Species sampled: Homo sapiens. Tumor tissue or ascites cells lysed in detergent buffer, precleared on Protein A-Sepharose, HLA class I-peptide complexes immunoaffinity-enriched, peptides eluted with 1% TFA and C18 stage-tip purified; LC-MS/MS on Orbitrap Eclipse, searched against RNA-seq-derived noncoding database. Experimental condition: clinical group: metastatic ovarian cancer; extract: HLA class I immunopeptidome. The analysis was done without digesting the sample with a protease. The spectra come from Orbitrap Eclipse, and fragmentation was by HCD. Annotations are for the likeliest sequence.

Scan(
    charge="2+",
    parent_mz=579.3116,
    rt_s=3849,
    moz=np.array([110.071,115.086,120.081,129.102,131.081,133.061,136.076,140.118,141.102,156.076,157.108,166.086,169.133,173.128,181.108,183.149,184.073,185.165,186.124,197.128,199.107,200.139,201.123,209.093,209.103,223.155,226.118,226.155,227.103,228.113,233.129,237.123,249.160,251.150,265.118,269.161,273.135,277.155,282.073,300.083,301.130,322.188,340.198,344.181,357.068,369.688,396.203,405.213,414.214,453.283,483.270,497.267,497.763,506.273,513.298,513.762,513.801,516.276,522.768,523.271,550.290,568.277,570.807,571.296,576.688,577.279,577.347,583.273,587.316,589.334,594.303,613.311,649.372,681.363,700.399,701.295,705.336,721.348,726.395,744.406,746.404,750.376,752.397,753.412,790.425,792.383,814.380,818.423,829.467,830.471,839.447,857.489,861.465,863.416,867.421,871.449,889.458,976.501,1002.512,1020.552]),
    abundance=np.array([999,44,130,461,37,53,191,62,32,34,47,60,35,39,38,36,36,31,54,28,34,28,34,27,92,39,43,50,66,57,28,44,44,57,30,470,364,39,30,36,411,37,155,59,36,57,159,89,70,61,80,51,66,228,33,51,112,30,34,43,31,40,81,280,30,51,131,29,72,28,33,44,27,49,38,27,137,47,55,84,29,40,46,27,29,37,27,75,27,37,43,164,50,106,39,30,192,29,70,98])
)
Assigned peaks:
m/z 269.161: y2
m/z 340.198: y3
m/z 453.283: y4
m/z 744.406: y6
m/z 857.489: y7
m/z 1020.552: y8
m/z 301.130: b2
m/z 414.214: b3
m/z 577.279: b4
m/z 705.336: b5
m/z 818.423: b6
m/z 889.458: b7
m/z 513.762: b8++
m/z 251.150: y2-H2O
m/z 322.188: y3-H2O
m/z 396.203: b3-H2O
m/z 871.449: b7-H2O
m/z 273.135: a2
m/z 790.425: a6
m/z 861.465: a7
m/z 181.108: int AH-CO
m/z 209.103: int AH
m/z 249.160: int YL-CO
m/z 277.155: int YL
m/z 405.213: int LYQ
m/z 568.277: int YLYQ
m/z 110.071: Imm-H
m/z 136.076: Imm-Y
Candidate sequences: {"HYLYQIAHL": "99%"}
Mods: none
Molecular formula: C56H80N14O13
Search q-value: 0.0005
From protein: Splicing factor 3B subunit 3 (SF3B3, Q15393)
Order taken from the database: none